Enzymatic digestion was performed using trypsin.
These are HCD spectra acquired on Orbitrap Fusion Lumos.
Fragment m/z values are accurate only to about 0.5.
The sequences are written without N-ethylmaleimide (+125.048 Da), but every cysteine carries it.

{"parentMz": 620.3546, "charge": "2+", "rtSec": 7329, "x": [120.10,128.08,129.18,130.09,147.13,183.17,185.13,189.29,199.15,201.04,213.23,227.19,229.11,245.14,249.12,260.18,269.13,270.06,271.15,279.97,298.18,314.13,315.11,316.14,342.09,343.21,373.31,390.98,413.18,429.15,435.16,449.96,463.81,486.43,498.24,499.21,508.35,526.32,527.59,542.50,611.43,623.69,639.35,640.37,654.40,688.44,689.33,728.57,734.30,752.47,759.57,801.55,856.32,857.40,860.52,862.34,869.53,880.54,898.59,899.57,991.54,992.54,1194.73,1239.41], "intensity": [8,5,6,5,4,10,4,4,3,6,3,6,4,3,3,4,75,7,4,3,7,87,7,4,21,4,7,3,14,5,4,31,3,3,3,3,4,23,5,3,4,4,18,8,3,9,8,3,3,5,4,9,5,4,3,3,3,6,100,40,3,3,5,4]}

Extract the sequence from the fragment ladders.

The precursor at m/z 620.3546, charge 2+, has a neutral mass of 1238.695 Da.

y-ion series, C-terminus onward, starting at 19.018 (water plus a proton):
y1 147.13: +128.11 = K/Q
y2 260.18: +113.05 = L/I
y3 373.31: +113.13 = L/I
y4 486.43: +113.12 = L/I
y6 688.44: +202.01 = a gap (could be A + M, or D + S, or T + T, in either order)
y7 801.55: +113.11 = L/I
y8 898.59: +97.04 = P
MH+ exceeds the last y ion by 341.11, corresponding to a gap (could be C(+125.05) + L/I, in either order)

b-ion ladder, read starting at the N-terminus, from a single proton (1.007):
b2 342.09: +341.08 = a gap (could be C(+125.05) + L/I, in either order)
b? 639.35: +297.26 = a gap, not read here

Joining the ladders at b 639.35 and y 688.44: 87.08 = S
Joining the ladders at b 639.35 and y 486.43: 114.93 = D

So far the sequence reads (341.08 Da)PLSDLLL(K/Q), with masses in place of the unread parts. Mass does not tell L from I, so L stands for either.

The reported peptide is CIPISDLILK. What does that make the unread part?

341.08 Da is C[Nethylmaleimide]I, whose residues add up to 341.141.
Total: 1238.694 Da calculated, 1238.695 Da from the precursor.

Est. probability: 0.99
Identified fragments:
898.59 → y8+
314.13 → a2+
899.57 → y8+ M+1
449.96 → y8++
342.09 → b2+
639.35 → b5+
801.55 → y7+
688.44 → y6+
640.37 → b5+ M+1
373.31 → y3+
129.18 → y1-H2O+
201.04 → a1+
880.54 → y8-H2O+
147.13 → y1+
260.18 → y2+
486.43 → y4+